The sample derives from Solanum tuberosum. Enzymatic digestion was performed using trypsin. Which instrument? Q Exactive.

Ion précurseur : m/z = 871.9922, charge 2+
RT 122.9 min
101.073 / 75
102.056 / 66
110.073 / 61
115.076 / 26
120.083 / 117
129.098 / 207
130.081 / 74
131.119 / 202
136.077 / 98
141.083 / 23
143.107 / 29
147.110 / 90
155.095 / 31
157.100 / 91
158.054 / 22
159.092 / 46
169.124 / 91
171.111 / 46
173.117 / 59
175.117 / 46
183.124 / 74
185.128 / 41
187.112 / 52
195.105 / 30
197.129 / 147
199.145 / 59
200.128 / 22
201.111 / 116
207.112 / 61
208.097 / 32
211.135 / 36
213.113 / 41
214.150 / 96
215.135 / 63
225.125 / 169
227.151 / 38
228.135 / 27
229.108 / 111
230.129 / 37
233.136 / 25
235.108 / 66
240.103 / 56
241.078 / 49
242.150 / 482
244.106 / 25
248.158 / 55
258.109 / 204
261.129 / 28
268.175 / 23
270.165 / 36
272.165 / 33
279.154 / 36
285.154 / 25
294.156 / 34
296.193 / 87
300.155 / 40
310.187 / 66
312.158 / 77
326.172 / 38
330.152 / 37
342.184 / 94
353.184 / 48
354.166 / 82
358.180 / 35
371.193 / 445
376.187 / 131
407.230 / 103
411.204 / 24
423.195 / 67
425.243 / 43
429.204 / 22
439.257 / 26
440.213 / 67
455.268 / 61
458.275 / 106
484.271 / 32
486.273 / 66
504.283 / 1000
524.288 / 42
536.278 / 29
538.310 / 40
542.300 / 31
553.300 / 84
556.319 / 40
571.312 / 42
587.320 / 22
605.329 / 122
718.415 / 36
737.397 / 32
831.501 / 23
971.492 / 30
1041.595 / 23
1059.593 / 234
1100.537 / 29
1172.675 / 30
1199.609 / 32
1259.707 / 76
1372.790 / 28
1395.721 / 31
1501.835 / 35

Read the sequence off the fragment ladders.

With a charge of 2+, the precursor at m/z 871.9922 amounts to 1741.970 Da as a neutral molecule.

The y-ion series, read from the C-terminus, with a start of 19.018 (water plus a proton):
y1 147.110: +128.092 = K
y3 407.230: +260.120 = possibly L/I + M(+15.99), or P + Y (order not shown)
y4 504.283: +97.053 = P
y5 605.329: +101.046 = T
y6 718.415: +113.086 = L/I
y7 831.501: +113.086 = L/I
y9 1059.593: +228.092 = possibly D + L/I, or E + V, or M + P, or N + N (order not shown)
y10 1172.675: +113.082 = L/I
y11 1259.707: +87.032 = S
y12 1372.790: +113.083 = L/I
y13 1501.835: +129.045 = E
MH+ - last y ion: 241.14 = possibly L/I + Q (order not shown)

Start at 1.007 (a proton) and follow the b series from the N-terminus:
b2 242.150: +241.143 = possibly L/I + Q (order not shown)
b3 371.193: +129.043 = E
b5 571.312: +200.119 = possibly L/I + S, or T + V (order not shown)

Reading, N- to C-terminus: <gap 241.143>ELSL<gap 228.092>LLTP<gap 260.120>K (unresolved stretches are given as masses). I and L are not distinguished.

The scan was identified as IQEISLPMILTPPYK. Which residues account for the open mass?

241.143: IQ, 241.143 by calculation
228.092: PM, 228.093 by calculation
260.120: PY, 260.116 by calculation
Whole peptide: calculated 1741.969 Da, measured 1741.970.

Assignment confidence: very high
Fragment matches: y_1+ 147.110 | y_3+ 407.230 | y_4+ 504.283 | y_5+ 605.329 | y_6+ 718.415 | y_7+ 831.501 | y_9+ 1059.593 | y_10+ 1172.675 | y_11+ 1259.707 | y_12+ 1372.790 | y_13+ 1501.835 | b_2+ 242.150 | b_3+ 371.193 | b_5+ 571.312 | y_4-H2O+ 486.273 | y_5-H2O+ 587.320 | b_2-NH3+ 225.125 | b_3-H2O+ 353.184 | b_3-NH3+ 354.166 | b_5-H2O+ 553.300 | int QE 258.109 | int LPM 342.184 | int LPMI 455.268 | int PMILT 556.319 | immonium E 102.056 | immonium Y 136.077